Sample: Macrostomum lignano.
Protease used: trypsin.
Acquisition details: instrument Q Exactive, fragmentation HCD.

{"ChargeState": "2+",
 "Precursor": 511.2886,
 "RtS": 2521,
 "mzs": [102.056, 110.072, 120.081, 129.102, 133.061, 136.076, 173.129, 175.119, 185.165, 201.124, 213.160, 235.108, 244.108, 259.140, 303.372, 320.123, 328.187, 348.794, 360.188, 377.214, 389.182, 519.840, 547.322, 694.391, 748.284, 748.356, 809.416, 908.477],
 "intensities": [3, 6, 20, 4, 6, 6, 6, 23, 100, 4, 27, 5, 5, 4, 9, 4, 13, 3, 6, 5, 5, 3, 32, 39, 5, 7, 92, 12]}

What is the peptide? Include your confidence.
LVDFGLTTR
Estimated probability: 99%
Other contenders: none

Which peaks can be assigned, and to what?
175.119 y1 +R; 377.214 y3 +TT; 547.322 y5 +GL; 694.391 y6 +F; 809.416 y7 +D; 908.477 y8 +V; 213.160 b2 +LV; 328.187 b3 +D; 259.140 y2-NH3; 360.188 y3-NH3; 185.165 a2; 320.123 internal-DFG; 120.081 imm. F

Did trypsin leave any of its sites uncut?
None.

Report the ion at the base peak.
At m/z 185.165: a2, corresponding to the first 2 residues (LV), charge 1+, minus CO.

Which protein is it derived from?
non-specific serine/threonine protein kinase (BOX15_Mlig034205g2, A0A267F857), residues 3004 to 3012 (shared; other genes: 4).

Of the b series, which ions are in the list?
b2 and b3.